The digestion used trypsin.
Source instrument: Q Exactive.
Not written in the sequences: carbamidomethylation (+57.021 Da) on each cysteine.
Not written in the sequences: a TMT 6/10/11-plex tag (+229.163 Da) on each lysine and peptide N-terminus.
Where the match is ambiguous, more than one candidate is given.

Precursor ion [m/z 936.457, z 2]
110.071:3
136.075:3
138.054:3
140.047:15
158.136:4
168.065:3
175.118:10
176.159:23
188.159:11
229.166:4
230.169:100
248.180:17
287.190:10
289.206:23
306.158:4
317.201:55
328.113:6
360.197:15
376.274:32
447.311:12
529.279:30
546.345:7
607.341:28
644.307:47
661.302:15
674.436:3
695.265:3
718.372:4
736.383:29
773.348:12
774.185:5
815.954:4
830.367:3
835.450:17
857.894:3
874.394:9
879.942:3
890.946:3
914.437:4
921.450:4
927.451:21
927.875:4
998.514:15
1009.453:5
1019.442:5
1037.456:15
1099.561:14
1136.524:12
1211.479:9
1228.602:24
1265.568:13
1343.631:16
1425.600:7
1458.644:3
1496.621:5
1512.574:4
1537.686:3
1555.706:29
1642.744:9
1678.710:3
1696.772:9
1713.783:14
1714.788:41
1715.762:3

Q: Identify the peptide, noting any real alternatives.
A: SPDDETYVECAK
Confidence in the match: very high, 99%

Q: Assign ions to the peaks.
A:
- intact tag, 230.169
- b1, 317.201
- b4, 644.307
- y1, 376.274
- b3, 529.279
- y4, 736.383
- y11, 1555.706
- y3, 607.341
- y8, 1228.602
- a1, 289.206
- prec-H2O++, 927.451
- y5, 835.450
- y9, 1343.631
- b7, 1037.456
- y6, 998.514
- y7, 1099.561
- b9, 1265.568
- b8, 1136.524
- y2, 447.311
- b5, 773.348
- b6, 874.394
- b10, 1425.600
- int(PDD), 328.113
- b7-H2O, 1019.442
- y4-H2O, 718.372
- immonium Y, 136.075
- y10, 1458.644
- y11-H2O, 1537.686

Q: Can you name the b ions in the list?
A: b1, b3, b4, b5, b6, b7, b8, b9 and b10.

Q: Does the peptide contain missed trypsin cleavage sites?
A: Count: 0.

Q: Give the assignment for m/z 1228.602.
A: Ion: y8. m/z: 1228.602. Corresponds to the last 8 residues (ETYVECAK), charge 1+.